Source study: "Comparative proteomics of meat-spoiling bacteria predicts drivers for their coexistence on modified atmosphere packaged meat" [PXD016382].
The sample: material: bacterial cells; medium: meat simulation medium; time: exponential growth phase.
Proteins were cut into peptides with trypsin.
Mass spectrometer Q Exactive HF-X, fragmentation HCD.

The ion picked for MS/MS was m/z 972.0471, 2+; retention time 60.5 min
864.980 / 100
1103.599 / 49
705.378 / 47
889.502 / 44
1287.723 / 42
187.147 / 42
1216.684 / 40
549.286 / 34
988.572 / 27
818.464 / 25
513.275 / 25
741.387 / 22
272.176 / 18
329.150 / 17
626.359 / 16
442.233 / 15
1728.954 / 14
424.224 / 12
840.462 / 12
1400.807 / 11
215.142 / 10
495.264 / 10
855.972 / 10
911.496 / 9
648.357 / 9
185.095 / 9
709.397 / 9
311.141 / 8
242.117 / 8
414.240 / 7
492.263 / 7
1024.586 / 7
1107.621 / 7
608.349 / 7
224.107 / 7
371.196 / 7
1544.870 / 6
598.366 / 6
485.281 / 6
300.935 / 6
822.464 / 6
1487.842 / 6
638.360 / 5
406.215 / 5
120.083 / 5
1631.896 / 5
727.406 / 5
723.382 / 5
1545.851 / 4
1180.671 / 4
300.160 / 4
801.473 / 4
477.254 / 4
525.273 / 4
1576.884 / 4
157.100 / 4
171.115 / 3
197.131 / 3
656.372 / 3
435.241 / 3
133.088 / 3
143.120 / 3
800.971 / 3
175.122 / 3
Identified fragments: VA-28 internal = 143.120, GV internal = 157.100, VA internal = 171.115, y1 = 175.122, PS internal = 185.095, a2 = 187.147, b2-18 = 197.131, b2 = 215.142, PSG-18 internal = 224.107, PSG internal = 242.117, y2 = 272.176, ALD internal = 300.160, PSGS internal = 329.150, y3 = 435.241, PSGSL internal = 442.233, y4 = 492.263, PSGSLA internal = 513.275, b6-18 = 525.273, y5 = 549.286, b7-18 = 638.360, y6 = 648.357, b7 = 656.372, y7 = 705.378, b8-18 = 709.397, b8 = 727.406, y8 = 818.464, y18-18^2+ = 855.972, y18^2+ = 864.980, y9 = 889.502, y10 = 988.572, y11 = 1103.599, b12-18 = 1107.621, y12 = 1216.684, y13 = 1287.723, y14 = 1400.807, y15 = 1487.842, y16 = 1544.870, y17 = 1631.896, y18 = 1728.954
Proposed peptide: TIPSGSLALDVALGVGGYPR (prob. 99%)
Elemental formula: C87H143N23O27
Precursor mass error: +14.0 ppm
Intensity explained: 79%
Bonds covered: 18 of 19
Neutral mass: 1942.080 Da